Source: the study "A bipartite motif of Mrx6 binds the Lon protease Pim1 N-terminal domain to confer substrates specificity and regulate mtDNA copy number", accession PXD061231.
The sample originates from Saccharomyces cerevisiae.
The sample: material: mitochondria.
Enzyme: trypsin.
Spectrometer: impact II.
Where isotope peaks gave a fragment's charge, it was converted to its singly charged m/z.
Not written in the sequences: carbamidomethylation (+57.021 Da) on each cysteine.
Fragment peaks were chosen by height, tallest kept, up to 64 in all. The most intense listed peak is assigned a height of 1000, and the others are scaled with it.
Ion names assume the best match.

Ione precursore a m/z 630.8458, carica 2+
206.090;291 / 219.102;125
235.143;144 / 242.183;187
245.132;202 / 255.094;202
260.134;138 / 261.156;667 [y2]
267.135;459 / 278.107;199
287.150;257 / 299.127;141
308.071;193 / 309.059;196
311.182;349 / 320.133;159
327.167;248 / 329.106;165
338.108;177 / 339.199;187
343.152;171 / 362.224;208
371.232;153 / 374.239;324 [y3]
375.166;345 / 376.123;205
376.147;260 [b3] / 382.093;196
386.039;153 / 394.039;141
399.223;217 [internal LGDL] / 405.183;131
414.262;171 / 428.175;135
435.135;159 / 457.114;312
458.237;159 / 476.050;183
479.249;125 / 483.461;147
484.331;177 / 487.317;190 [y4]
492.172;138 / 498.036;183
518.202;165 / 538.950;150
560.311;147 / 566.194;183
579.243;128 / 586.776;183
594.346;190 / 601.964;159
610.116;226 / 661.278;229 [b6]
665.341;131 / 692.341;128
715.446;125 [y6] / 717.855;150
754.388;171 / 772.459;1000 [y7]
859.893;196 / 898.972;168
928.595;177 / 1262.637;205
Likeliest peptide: [-17.0265]-QYTLGDLILNK (99%)
Molecular formula: C58H93N13O18
Theoretical neutral mass: 1259.6762 Da
Error: +0.7 ppm
Intensity explained: 22%
Cleavages seen: 7 of 10
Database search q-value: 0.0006
Source protein: COX3 mRNA-specific translational activator PET494 (PET494, P07390)
Location: 169-179
Species: Saccharomyces cerevisiae